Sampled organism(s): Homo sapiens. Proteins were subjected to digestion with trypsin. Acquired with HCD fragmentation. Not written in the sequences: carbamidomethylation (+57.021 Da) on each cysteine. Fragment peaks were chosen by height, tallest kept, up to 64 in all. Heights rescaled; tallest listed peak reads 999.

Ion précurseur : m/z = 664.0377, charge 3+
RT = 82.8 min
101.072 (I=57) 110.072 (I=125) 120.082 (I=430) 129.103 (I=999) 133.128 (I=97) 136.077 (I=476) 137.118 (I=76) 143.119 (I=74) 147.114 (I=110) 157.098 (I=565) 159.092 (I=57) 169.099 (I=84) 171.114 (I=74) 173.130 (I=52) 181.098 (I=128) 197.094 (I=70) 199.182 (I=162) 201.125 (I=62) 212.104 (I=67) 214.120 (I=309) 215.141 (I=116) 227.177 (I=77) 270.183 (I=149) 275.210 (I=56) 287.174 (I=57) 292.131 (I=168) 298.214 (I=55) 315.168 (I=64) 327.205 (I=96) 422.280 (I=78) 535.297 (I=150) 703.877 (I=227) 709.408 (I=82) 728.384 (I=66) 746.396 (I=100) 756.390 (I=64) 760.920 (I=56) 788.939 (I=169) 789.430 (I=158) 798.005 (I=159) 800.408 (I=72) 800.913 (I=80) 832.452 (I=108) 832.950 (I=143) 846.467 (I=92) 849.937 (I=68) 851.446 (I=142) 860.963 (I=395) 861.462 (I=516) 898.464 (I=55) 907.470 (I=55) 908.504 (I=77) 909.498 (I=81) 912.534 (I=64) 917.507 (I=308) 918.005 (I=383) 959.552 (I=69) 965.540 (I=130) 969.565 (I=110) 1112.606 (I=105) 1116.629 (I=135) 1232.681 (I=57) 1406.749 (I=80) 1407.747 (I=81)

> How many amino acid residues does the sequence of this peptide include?
Number of residues: 19.

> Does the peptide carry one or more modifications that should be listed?
Yes, the peptide carries carbamylation on the N-terminus.

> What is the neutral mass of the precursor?
1989.091 Da, obtained as 3 × (m/z − 1.00728).

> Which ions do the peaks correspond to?
147.114 is y1, 275.210 is y2, 422.280 is y3, 709.408 is y6, 846.467 is y7, 959.552 is y8, 1232.681 is y11, 1406.749 is y13, 703.877 is y13^2, 788.939 is y15^2, 832.452 is y16^2, 860.963 is y17^2, 917.507 is y18^2, 157.098 is b1, 270.183 is b2, 327.205 is b3, 908.504 is y18-18^2, 129.103 is a1, 143.119 is int(LG-28), 171.114 is int(LG), 173.130 is int(IS-28), 201.125 is int(IS), 315.168 is int(LGSG), 110.072 is immonium H, 120.082 is immonium F, 832.950 is y16^2 isotope, 861.462 is y17^2 isotope, 918.005 is y18^2 isotope, 1407.747 is y13 isotope

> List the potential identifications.
#1 [+43.0058]-ILGSGISSSSVLHGMVFKK	almost certain, 99%

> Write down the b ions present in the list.
b1, b2 and b3.